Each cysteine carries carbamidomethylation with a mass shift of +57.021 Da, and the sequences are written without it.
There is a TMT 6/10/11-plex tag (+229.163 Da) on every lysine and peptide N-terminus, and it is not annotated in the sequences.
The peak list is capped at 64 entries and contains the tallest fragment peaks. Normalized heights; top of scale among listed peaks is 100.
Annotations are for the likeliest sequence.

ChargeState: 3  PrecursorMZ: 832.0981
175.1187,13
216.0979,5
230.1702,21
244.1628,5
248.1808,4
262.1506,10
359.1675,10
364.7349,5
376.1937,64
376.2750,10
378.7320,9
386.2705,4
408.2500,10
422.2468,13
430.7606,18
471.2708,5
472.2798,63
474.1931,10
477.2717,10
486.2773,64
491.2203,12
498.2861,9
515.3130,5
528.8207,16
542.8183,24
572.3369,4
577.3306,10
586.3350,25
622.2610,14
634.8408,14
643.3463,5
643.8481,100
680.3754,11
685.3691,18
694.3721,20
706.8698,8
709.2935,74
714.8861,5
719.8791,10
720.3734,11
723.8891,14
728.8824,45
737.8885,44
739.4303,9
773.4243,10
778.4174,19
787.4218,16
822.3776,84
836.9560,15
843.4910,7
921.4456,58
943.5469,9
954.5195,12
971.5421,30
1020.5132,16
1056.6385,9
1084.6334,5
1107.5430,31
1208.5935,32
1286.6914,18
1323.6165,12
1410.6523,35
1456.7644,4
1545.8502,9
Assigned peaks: 175.12 (y1), 216.10 (internal-QS), 230.17 (whole tag), 262.15 (y2), 359.17 (y3-NH3), 376.19 (y3), 378.73 (b4++), 386.27 (b1), 422.25 (b5++), 474.19 (y4-NH3), 477.27 (b6-H2O++), 486.28 (b6++), 491.22 (y4), 498.29 (b2-NH3), 515.31 (b2), 542.82 (b7++), 577.33 (b8-H2O++), 586.34 (b8++), 622.26 (y5), 634.84 (b9-H2O++), 643.85 (b9++), 685.37 (b10-H2O++), 694.37 (b10++), 709.29 (y6), 728.88 (b11-H2O++), 737.89 (b11++), 739.43 (b4-NH3), 778.42 (b12-H2O++), 787.42 (b12++), 822.38 (y7), 836.96 (b13++), 843.49 (b5), 921.45 (y8), 943.55 (a6), 954.52 (b6-NH3), 971.54 (b6), 1020.51 (y9), 1056.64 (a7), 1084.63 (b7), 1107.54 (y10), 1208.59 (y11), 1286.69 (b9), 1323.62 (y12), 1410.65 (y13), 1456.76 (b11-H2O)
What it could be: {"RELQSQISDTSVVLSMDNSR": 0.99}
Modified residues: only the fixed ones
Monoisotopic mass: 2493.2696 Da
Precursor mass error: +1.1 ppm
Intensity explained: 83%
Protein match: Keratin, type II cytoskeletal 8 (KRT8, P05787)
Residues: 233-252
Neutral mass: 2493.272 Da
Peptide ends: one end was not made by the enzyme
Order taken from the database: L3-Q4

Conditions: Organism: Homo sapiens. Sample conditions: material: lung tissue; clinical group: never-smoker lung adenocarcinoma without EGFR or ALK alteration; extract: tryptic peptides, high-pH reversed-phase fraction, global proteome; fraction: 9. The proteins had been digested by trypsin. The peptide ions were fragmented by HCD; the mass spectrometer was Q Exactive.